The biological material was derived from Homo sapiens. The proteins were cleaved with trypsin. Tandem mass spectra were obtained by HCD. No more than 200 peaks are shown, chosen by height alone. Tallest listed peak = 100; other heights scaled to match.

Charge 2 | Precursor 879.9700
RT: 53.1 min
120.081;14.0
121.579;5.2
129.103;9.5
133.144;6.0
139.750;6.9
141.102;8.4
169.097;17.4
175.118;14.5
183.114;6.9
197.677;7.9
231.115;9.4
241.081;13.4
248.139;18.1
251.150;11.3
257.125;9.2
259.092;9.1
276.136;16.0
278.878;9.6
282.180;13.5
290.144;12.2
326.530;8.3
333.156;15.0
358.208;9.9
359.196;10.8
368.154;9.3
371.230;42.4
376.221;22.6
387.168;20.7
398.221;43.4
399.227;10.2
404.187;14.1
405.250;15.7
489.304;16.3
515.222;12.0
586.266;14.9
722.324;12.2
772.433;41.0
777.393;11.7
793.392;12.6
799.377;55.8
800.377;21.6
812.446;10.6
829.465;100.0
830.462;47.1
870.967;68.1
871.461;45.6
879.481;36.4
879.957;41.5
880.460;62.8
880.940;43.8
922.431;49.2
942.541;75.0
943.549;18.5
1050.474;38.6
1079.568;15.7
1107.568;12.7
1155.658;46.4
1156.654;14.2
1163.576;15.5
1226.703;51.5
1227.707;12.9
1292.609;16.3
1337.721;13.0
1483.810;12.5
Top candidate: QFGAQANVIGPWIQTK picked at isotope +1 [good, 85%]; else none of these [speculative, 15%]
Elemental formula: C81H124N22O22
Calculated mass: 1756.9261 Da
Intensity explained: 55%
Backbone bonds with an ion: 10 of 15
Observed mass: 1757.925 Da (M+1 peak)
Order not shown by the fragments: Q1-F2, N7-V8, P11-W12, Q14-K16
Assignments:
  829.465 y7
  942.541 y8
  870.967 prec-NH3^2+
  799.377 b8-NH3
  1226.703 y11
  830.462 y7 13C
  1155.658 y10
  871.461 prec-NH3^2+ 13C
  772.433 y6
  376.221 y3
  800.377 b8-NH3 13C
  387.168 b4-NH3
  943.549 y8 13C
  248.139 a2
  489.304 y4
  276.136 b2
  333.156 b3
  586.266 b6-NH3
  1156.654 y10 13C
  404.187 b4
  120.081 Imm-F
  1337.721 y12-NH3
  1227.707 y11 13C
  515.222 b5-NH3
  359.196 y3-NH3
  812.446 y7-NH3
  358.208 y3-H2O
  129.103 y1-H2O
  257.125 internal GAQ